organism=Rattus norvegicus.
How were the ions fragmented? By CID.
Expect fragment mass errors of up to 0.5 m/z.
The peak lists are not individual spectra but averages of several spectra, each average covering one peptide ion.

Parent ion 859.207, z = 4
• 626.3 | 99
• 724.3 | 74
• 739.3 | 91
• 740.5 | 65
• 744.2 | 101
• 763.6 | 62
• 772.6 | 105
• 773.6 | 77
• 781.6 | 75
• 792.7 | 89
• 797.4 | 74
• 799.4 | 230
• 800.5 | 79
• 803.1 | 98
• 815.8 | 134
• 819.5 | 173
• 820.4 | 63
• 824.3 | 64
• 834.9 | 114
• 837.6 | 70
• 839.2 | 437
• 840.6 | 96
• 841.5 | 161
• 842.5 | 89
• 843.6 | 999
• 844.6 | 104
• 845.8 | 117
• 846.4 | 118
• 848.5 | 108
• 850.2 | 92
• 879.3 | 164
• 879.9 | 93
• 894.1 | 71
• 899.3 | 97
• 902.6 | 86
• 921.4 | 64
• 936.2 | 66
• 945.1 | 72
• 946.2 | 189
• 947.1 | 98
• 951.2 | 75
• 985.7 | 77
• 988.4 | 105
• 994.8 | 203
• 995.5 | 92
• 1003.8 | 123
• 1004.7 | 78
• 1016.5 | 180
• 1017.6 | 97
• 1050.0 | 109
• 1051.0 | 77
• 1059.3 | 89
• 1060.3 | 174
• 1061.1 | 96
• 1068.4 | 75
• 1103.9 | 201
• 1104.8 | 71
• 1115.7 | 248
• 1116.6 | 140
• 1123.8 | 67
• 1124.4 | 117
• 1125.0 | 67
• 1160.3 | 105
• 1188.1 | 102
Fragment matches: 626.3 (y5+), 739.3 (y6+ +I), 902.6 (y7+ +Y), 1016.5 (y8+ +N), 1115.7 (y9+ +V), 946.2 (y16++), 1003.8 (y17++ +D), 1060.3 (y18++ +L), 1124.4 (y19++ +Q), 1188.1 (y20++ +K), 799.4 (b8+), 772.6 (b14++), 1160.3 (b21++), 800.5 (b8+ M+1), 1017.6 (y8+ M+1), 1116.6 (y9+ M+1)
Potential peptides:
1. GTQGKIVDLM[Oxidation]KQLDEDTVFALVNYIFFKGK | almost certain, 99%
Modifications: oxidation on M10
Molecular formula: C158H249N37O46S
Theoretical neutral mass: 3432.8003 Da
Bonds covered: 11 of 29
Source protein: Alpha-1-antiproteinase (Serpina1, P17475)
Residues the ladder does not order: G1-D8, L9-M10, E15-L21, F26-K30